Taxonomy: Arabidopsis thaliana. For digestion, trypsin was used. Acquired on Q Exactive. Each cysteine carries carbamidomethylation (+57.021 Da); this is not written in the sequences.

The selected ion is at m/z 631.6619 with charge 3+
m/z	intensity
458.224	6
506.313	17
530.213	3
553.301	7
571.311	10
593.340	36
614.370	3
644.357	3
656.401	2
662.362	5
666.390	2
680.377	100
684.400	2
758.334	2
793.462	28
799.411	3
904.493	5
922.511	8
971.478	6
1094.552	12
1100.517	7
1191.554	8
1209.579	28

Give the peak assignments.
b5 458.22 | y4 506.31 | b6-H2O 553.30 | b6 571.31 | y5 593.34 | a7 656.40 | y6-H2O 662.36 | b7-H2O 666.39 | y6 680.38 | b7 684.40 | y7 793.46 | b8 799.41 | y8-H2O 904.49 | y8 922.51 | b10 971.48 | y10 1094.55 | b11 1100.52 | y11-H2O 1191.55 | y11 1209.58

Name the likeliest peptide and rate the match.
1. ATAVDLLDGDELSSFLAR (confidence 0.99)

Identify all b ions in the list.
b5, b6, b7, b8, b10 and b11.